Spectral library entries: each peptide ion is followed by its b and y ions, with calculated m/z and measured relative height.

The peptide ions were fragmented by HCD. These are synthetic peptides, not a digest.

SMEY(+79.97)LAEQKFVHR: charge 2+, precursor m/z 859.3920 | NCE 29
(175.119 | 47) [y1], (219.080 | 22) [b2], (312.178 | 50) [y2]
(348.122 | 32) [b3], (411.246 | 41) [y3], (507.778 | 5) [y8++]
(558.315 | 51) [y4], (564.320 | 12) [y9++], (591.152 | 70) [b4]
(685.834 | 31) [y10++], (686.410 | 41) [y5], (704.236 | 20) [b5]
(750.356 | 39) [y11++], (775.273 | 18) [b6], (814.468 | 58) [y6]
(815.876 | 17) [y12++], (904.316 | 17) [b7], (943.511 | 71) [y7]
(1014.548 | 100) [y8], (1032.374 | 8) [b8], (1127.632 | 39) [y9]
(1307.538 | 8) [b10], (1370.662 | 12) [y10], (1406.606 | 10) [b11]
(1499.704 | 4) [y11], (1543.665 | 9) [b12]

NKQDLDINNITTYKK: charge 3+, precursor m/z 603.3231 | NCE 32
(147.113 | 15) [y1], (243.145 | 20) [b2], (243.619 | 1) [b4++]
(275.208 | 21) [y2], (300.161 | 1) [b5++], (320.687 | 3) [y5++]
(357.674 | 12) [b6++], (371.204 | 12) [b3], (377.229 | 2) [y6++]
(414.217 | 3) [b7++], (434.250 | 5) [y7++], (438.271 | 17) [y3]
(471.238 | 7) [b8++], (486.231 | 17) [b4], (491.272 | 8) [y8++]
(528.259 | 12) [b9++], (539.319 | 25) [y4], (547.814 | 9) [y9++]
(584.801 | 2) [b10++], (599.315 | 13) [b5], (605.327 | 4) [y10++]
(640.366 | 100) [y5], (661.869 | 3) [y11++], (714.342 | 64) [b6]
(719.383 | 4) [y12++], (753.451 | 21) [y6], (783.412 | 6) [y13++]
(827.426 | 16) [b7], (867.493 | 20) [y7], (941.469 | 9) [b8]
(981.536 | 18) [y8], (1055.512 | 11) [b9], (1094.620 | 2) [y9]
(1209.647 | 3) [y10]

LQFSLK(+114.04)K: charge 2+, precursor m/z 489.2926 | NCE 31
(147.113 | 10) [y1], (242.150 | 44) [b2], (389.251 | 19) [y2]
(502.335 | 8) [y3], (589.367 | 22) [y4], (736.435 | 100) [y5]
(864.494 | 6) [y6]

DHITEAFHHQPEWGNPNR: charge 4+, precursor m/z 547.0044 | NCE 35
(127.050 | 4) [b2++], (175.119 | 26) [y1], (193.611 | 33) [y3++]
(250.632 | 2) [y4++], (253.093 | 100) [b2], (289.162 | 11) [y2]
(366.177 | 30) [b3], (372.183 | 2) [y6++], (386.215 | 88) [y3]
(406.188 | 7) [b10+++], (467.225 | 6) [b4], (476.220 | 4) [b8++]
(481.553 | 10) [b12+++], (485.230 | 4) [y8++], (500.258 | 19) [y4]
(543.580 | 3) [b13+++], (544.749 | 14) [b9++], (557.279 | 48) [y5]
(562.587 | 4) [b14+++], (596.267 | 6) [b5], (608.778 | 31) [b10++]
(667.305 | 7) [b6], (721.826 | 13) [b12++], (743.358 | 22) [y6]
(814.373 | 3) [b7], (843.376 | 3) [b14++], (872.401 | 2) [y7]
(951.432 | 4) [b8], (969.454 | 2) [y8], (1088.491 | 1) [b9]

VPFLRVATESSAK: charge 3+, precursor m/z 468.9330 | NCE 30
(147.113 | 14) [y1], (197.128 | 4) [b2], (218.150 | 5) [y2]
(305.182 | 4) [y3], (392.214 | 8) [y4], (474.759 | 3) [y9++]
(521.257 | 3) [y5], (531.301 | 34) [y10++], (604.835 | 100) [y11++]
(622.304 | 5) [y6], (653.362 | 97) [y12++], (693.341 | 3) [y7]
(792.410 | 2) [y8]

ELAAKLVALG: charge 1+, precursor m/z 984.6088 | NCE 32
(243.134 | 14) [b2], (314.171 | 43) [b3], (385.208 | 33) [b4]
(472.313 | 1) [y5], (513.303 | 29) [b5], (600.408 | 9) [y6]
(626.387 | 100) [b6], (671.445 | 5) [y7], (725.456 | 61) [b7]
(742.482 | 1) [y8], (796.493 | 37) [b8], (909.577 | 25) [b9]

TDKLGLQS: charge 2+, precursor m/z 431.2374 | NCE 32
(106.050 | 65) [y1], (217.082 | 100) [b2], (234.108 | 16) [y2]
(258.145 | 7) [b5++], (314.687 | 4) [b6++], (323.200 | 13) [y6++]
(345.177 | 15) [b3], (347.193 | 4) [y3], (458.261 | 30) [b4]
(515.282 | 59) [b5], (628.366 | 82) [b6], (645.393 | 56) [y6]
(760.420 | 20) [y7]

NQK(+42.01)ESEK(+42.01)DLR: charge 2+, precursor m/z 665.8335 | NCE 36
(175.119 | 29) [y1], (243.109 | 26) [b2], (288.203 | 63) [y2]
(395.209 | 5) [y6++], (403.230 | 19) [y3], (413.214 | 26) [b3]
(573.336 | 33) [y4], (702.378 | 19) [y5], (789.410 | 100) [y6]
(918.453 | 95) [y7], (928.437 | 21) [b7], (1088.558 | 89) [y8]

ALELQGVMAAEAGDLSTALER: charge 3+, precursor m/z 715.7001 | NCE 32
(175.119 | 29) [y1], (185.128 | 100) [b2], (314.171 | 86) [b3]
(488.283 | 29) [y4], (676.362 | 71) [y6], (711.404 | 29) [b7]
(789.446 | 29) [y7], (842.444 | 29) [b8], (904.473 | 29) [y8]
(913.481 | 29) [b9], (961.495 | 57) [y9], (1032.532 | 29) [y10]
(1161.575 | 14) [y11]

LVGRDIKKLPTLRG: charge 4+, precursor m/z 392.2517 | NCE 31
(213.160 | 6) [b2], (232.140 | 2) [y2], (272.166 | 29) [y5++]
(328.708 | 3) [y6++], (342.566 | 6) [y9+++], (345.224 | 9) [y3]
(392.756 | 16) [y7++], (446.272 | 19) [y4], (451.949 | 19) [y12+++]
(455.795 | 33) [b8++], (456.803 | 9) [y8++], (484.972 | 22) [y13+++]
(512.337 | 4) [b9++], (541.309 | 14) [b5], (543.325 | 100) [y5]
(656.409 | 18) [y6], (782.488 | 3) [b7], (784.504 | 6) [y7]
(910.583 | 2) [b8]

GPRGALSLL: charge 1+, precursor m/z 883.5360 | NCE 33
(155.081 | 9) [b2], (311.183 | 100) [b3], (439.241 | 12) [b5]
(552.325 | 21) [b6], (639.357 | 27) [b7], (729.462 | 39) [y7]
(752.441 | 55) [b8], (826.515 | 15) [y8]